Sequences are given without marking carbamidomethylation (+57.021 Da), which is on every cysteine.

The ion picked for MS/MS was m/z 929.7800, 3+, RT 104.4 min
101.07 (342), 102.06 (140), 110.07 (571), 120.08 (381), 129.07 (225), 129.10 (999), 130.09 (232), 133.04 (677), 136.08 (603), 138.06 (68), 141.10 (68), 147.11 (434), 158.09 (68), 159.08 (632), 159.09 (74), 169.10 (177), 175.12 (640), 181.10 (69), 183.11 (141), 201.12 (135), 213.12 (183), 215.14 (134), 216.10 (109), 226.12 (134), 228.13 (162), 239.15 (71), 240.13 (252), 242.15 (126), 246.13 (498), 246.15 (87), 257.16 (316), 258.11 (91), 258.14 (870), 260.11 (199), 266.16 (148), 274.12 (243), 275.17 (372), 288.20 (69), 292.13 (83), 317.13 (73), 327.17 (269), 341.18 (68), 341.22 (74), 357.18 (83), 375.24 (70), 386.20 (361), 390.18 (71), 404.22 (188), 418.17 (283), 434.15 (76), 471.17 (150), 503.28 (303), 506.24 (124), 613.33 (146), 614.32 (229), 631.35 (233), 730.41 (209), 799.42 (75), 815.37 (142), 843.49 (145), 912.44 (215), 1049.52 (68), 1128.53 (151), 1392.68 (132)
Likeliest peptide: TGVCICFYQHKEEYQLVQVEQK picked at isotope +1
Conf.: 90%
Other candidates: none found
Modifications: only the fixed ones | Molecular formula: C123H188N32O38S2 | Protein's organism: Homo sapiens | Residues the ladder does not order: T1-G2, C6-K11, E12-Q15
Assigned peaks: {"imm(Q)": 101.07, "imm(E)": 102.06, "imm(H)": 110.07, "imm(F)": 120.08, "y1-H2O": 129.10, "y1-NH3": 130.09, "imm(C(cam))": 133.04, "imm(Y)": 136.08, "y1": 147.11, "b2": 159.08, "internal-VQ": 228.13, "b3-H2O": 240.13, "internal-QL": 242.15, "internal-CI-CO": 246.13, "y2-H2O": 257.16, "b3": 258.14, "internal-VC": 260.11, "internal-HK": 266.16, "internal-CI": 274.12, "y2": 275.17, "internal-YQ": 292.13, "internal-GVC": 317.13, "internal-QLV": 341.22, "internal-QVE": 357.18, "y3-H2O": 386.20, "a4": 390.18, "y3": 404.22, "b4": 418.17, "internal-CIC": 434.15, "internal-CFY": 471.17, "y4": 503.28, "y5-H2O": 613.33, "y5-NH3": 614.32, "y5": 631.35, "y6": 730.41, "y7": 843.49, "y17^2": 1128.53, "y11": 1392.68}

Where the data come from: The sample derives from Homo sapiens. Recorded for this sample: material: peripheral blood mononuclear cells; treatment: inflammatory stimulation; extract: nuclear proteins; method: Q Exactive LC-MS/MS. The digestion used trypsin. Fragmentation = HCD.